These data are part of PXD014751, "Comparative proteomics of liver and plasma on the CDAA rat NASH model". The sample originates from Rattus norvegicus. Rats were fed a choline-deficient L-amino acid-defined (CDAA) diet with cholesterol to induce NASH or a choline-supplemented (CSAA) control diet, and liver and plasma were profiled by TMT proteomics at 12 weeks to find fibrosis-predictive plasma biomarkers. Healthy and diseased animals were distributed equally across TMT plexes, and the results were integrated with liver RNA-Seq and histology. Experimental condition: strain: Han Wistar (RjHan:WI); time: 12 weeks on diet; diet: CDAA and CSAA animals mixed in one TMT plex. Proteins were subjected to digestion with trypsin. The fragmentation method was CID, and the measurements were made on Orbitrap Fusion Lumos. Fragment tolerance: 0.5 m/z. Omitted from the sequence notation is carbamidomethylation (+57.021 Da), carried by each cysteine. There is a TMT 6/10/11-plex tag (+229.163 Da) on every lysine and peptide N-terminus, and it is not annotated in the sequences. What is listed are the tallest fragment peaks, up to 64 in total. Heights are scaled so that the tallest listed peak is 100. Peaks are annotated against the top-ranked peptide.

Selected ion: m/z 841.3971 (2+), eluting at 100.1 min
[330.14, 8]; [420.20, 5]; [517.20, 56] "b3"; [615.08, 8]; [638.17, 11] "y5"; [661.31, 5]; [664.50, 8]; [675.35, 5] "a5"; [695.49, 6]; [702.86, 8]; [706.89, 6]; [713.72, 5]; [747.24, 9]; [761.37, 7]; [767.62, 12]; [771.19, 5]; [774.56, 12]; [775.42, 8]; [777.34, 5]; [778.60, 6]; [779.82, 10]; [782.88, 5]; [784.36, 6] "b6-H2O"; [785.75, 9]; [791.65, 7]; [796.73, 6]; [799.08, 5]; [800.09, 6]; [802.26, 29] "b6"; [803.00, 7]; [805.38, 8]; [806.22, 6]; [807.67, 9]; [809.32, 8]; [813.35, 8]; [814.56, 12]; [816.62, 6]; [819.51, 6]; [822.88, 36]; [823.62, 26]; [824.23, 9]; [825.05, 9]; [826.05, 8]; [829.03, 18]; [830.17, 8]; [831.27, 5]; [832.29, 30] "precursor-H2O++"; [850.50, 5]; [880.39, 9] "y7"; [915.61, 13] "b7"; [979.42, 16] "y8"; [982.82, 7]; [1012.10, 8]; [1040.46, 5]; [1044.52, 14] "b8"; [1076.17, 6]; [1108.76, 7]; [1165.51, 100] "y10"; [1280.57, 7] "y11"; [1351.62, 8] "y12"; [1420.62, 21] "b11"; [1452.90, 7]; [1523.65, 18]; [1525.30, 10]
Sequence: TADGEVLECSESR
Estimated probability: 99%
Modified residues: only the fixed ones
Molecular formula: C64[13C]4H113N18[15N]O28S
Theoretical neutral mass: 1680.7828 Da
Protein: L-gulonolactone oxidase (Gulo, P10867)
Specificity: one end was not made by the enzyme